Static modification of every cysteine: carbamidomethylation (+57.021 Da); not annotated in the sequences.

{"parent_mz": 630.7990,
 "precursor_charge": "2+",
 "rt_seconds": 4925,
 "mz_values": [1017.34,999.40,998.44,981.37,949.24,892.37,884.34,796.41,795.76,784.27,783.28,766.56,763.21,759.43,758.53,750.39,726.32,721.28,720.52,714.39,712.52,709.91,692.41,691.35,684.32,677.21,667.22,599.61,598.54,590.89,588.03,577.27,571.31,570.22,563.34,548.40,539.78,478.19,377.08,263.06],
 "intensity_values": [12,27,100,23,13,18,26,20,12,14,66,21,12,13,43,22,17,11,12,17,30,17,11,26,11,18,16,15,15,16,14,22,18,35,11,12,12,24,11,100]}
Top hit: DKYYNVTNPF
Estimated confidence: very high, 99%
Alternatives: none in contention
Error: +0.9 ppm
Share of listed intensity explained: 56%
Bonds covered: 7 of 9
Taxon: Schizosaccharomyces pombe
Order not shown by the fragments: D1-K2
Ion assignments:
| m/z | ion |
|---|---|
| 263.06 | y2 |
| 377.08 | y3 |
| 478.19 | y4 |
| 548.40 | b9^2 |
| 570.22 | b4 |
| 571.31 | b4 iso1 |
| 577.27 | y5 |
| 667.22 | b5-NH3 |
| 684.32 | b5 |
| 691.35 | y6 |
| 692.41 | y6 iso1 |
| 783.28 | b6 |
| 784.27 | b6 iso1 |
| 884.34 | b7 |
| 981.37 | b8-NH3 |
| 998.44 | b8 |
| 1017.34 | y8 |

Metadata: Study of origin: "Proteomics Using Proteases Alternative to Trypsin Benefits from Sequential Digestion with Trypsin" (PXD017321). The sample analysed here came from Schizosaccharomyces pombe OY26. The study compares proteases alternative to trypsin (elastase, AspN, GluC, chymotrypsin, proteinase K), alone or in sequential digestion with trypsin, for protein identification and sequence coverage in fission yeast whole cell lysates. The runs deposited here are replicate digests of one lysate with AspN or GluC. Cleavage enzyme: Asp-N. Spectra were acquired by CID fragmentation; the instrument was LTQ Orbitrap Elite. The fragment scans are low resolution (about ±0.5 m/z).